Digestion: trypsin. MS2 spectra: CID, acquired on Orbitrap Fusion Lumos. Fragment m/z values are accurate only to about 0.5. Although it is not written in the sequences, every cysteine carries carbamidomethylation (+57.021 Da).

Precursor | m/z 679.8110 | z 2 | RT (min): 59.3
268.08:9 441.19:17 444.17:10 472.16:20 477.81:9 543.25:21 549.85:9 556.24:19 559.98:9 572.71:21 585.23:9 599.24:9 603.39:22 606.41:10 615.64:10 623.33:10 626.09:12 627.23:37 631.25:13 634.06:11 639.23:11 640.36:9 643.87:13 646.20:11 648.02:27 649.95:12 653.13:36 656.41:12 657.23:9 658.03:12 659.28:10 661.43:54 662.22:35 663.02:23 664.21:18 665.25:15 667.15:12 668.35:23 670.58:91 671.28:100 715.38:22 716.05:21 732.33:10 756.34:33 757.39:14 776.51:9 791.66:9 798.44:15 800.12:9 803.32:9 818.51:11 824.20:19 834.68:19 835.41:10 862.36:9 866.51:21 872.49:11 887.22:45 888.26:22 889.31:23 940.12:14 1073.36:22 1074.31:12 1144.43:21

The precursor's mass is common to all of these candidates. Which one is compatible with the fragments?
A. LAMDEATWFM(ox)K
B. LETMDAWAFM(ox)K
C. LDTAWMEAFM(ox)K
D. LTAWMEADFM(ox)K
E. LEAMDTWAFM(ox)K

(D)
The counts of b and y ions that match are 6 for A, 3 for B, 2 for C, 14 for D and 4 for E.

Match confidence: 0.99
Peak labels:
  441.19 y3
  556.24 y4
  627.23 y5
  756.34 y6
  887.22 y7
  1073.36 y8
  1144.43 y9
  572.71 y9^2+
  623.33 y10^2+
  472.16 b4
  603.39 b5
  732.33 b6
  803.32 b7
  268.08 b3-H2O
  585.23 b5-H2O
  444.17 a4 or y7^2+
  670.58 parent-H2O^2+
  757.39 y6 iso1
  888.26 y7 iso1
  1074.31 y8 iso1